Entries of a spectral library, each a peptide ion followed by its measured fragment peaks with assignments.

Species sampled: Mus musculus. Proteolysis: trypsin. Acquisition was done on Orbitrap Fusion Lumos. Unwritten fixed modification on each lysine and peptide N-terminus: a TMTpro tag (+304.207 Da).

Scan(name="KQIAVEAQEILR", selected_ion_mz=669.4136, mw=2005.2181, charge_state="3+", data=[(110.071, 10), (120.080, 8), (175.119, 42, "y1"), (177.140, 8), (230.169, 19), (233.179, 7), (248.193, 7), (276.215, 16), (305.213, 31, "tag ion"), (329.145, 7, "internal EAQ"), (348.255, 25), (350.655, 8), (369.260, 19, "b1^2+"), (388.287, 30), (401.285, 12, "y3"), (451.318, 31), (459.324, 10), (475.834, 9), (489.833, 14, "b3^2+"), (504.308, 7), (504.346, 21), (532.340, 12), (549.366, 14), (572.348, 8), (591.796, 11), (605.644, 8), (608.979, 7), (618.388, 7), (620.653, 9), (638.339, 8), (663.409, 10, "precursor-H2O^3+"), (676.394, 16), (699.341, 17), (713.339, 8), (729.423, 21, "y6"), (734.865, 8), (739.454, 15), (764.698, 8), (803.475, 17, "b9^2+"), (818.507, 7), (852.011, 13), (858.463, 13, "y7"), (865.572, 21, "b2"), (889.541, 8), (916.038, 8), (917.539, 13), (923.043, 16), (938.551, 9), (957.530, 14, "y8"), (1028.566, 29, "y9"), (1049.696, 15, "b4"), (1141.650, 12, "y10"), (1177.678, 7), (1269.712, 18, "y11"), (1277.803, 15, "b6"), (1337.815, 100), (1379.667, 17), (1450.684, 7), (1606.942, 35), (1676.970, 9), (1684.951, 15), (1691.969, 19), (1722.986, 7), (1846.084, 48)])
Confidence: almost certain, 99%